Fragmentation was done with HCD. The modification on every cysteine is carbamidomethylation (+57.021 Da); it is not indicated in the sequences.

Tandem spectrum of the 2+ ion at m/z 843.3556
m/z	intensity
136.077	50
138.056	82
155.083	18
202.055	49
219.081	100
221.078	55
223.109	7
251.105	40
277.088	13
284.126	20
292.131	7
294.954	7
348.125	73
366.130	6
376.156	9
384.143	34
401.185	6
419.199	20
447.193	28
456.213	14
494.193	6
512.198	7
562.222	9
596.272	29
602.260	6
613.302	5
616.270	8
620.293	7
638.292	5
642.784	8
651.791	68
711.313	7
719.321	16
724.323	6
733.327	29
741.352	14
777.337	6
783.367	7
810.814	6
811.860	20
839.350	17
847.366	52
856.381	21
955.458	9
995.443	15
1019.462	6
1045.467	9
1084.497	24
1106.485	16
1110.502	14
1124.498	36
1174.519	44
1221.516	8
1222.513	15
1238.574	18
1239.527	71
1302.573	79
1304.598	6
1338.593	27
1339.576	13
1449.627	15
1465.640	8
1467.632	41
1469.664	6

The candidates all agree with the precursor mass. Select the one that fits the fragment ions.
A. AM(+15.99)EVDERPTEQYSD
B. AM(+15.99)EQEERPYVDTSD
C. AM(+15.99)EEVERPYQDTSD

Candidate A: AM(+15.99)EVDERPTEQYSD. Matched b and y ions: 20 for A, 7 for B and 7 for C.

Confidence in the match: 0.99
Fragment annotation:
ion	m/z
Y immonium	136.077
b2-CH4SO	155.083
b2	219.081
y2	221.078
internal YS-CO	223.109
internal YS	251.105
internal M(+15.99)E	277.088
b3-CH4SO	284.126
internal QY	292.131
b3	348.125
y3-H2O	366.130
internal M(+15.99)EV	376.156
y3	384.143
a4	419.199
b4	447.193
internal PTEQ	456.213
y4-H2O	494.193
y4	512.198
b5	562.222
b11-H2O²⁺	642.784
b11²⁺	651.791
b12-H2O²⁺	724.323
b12²⁺	733.327
b7-CH4SO	783.367
y7	839.350
b7	847.366
y8	995.443
b9	1045.467
y9-H2O	1106.485
y9	1124.498
b10	1174.519
y10-H2O	1221.516
b11-CH4SO	1238.574
y10	1239.527
b11	1302.573
y11	1338.593
y12-H2O	1449.627
b12	1465.640
y12	1467.632